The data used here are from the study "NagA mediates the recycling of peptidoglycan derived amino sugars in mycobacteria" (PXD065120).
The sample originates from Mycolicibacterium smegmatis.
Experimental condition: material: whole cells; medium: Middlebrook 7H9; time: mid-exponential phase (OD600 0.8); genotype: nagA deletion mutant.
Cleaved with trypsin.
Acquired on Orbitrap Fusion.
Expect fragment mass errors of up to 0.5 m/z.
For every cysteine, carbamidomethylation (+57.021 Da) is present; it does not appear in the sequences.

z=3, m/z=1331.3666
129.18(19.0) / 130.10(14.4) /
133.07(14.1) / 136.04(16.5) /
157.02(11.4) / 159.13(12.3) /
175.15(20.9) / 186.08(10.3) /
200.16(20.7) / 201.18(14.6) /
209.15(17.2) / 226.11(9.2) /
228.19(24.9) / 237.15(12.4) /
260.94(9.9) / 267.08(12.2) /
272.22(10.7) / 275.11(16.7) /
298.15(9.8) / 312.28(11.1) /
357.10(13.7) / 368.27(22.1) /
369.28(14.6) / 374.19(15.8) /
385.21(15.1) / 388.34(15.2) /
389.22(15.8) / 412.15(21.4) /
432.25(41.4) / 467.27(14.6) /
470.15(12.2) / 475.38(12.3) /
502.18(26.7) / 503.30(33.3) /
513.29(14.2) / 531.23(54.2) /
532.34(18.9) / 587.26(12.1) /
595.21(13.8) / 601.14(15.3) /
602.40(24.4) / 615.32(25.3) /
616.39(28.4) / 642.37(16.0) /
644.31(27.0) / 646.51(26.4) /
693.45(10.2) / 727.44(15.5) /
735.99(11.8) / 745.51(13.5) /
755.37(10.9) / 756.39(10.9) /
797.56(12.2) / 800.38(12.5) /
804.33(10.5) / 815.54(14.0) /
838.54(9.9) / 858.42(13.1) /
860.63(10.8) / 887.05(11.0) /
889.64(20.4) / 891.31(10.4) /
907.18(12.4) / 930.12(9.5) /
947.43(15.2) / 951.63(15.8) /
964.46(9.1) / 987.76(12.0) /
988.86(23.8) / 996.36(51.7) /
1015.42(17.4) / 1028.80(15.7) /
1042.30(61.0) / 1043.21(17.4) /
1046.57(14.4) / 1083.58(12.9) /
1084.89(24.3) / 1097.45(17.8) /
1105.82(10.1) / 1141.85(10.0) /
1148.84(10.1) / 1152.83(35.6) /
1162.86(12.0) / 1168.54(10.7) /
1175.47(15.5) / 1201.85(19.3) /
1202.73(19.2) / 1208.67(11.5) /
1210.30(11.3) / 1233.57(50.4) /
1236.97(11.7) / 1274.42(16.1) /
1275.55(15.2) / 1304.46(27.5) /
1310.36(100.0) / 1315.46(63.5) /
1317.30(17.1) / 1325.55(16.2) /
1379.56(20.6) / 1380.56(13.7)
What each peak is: 175.15 [y1+], 374.19 [y4+], 602.40 [y6+], 996.36 [y18++], 1152.83 [y21++], 1210.30 [y22++], 1315.46 [y24++], 1233.57 [y33+++], 432.25 [b3+], 531.23 [b4+], 644.31 [b5+], 858.42 [b7+], 513.29 [b4-H2O+], 503.30 [a4+], 1325.55 [prec-H2O+++], 136.04 [Y immonium], 159.13 [W immonium], 532.34 [b4+ 13C]
ID: M[Oxidation]FHVLTLTYLKPLDVVDQTRPAHVAWLNDEVAAGR [90%]
Modified residues: oxidation on M1; Chemical formula: C181H283N49O51S; Share of listed intensity explained: 28%; Source protein: YCII-related protein (MSMEI_1008, I7G7V1); Species: Mycolicibacterium smegmatis; Observed mass: 3991.078 Da; Residues the ladder does not order: M1-F2, T6-L7, T8-K11, P12-L13, V15-D17, Q18-D29, E30-V31, A32-G34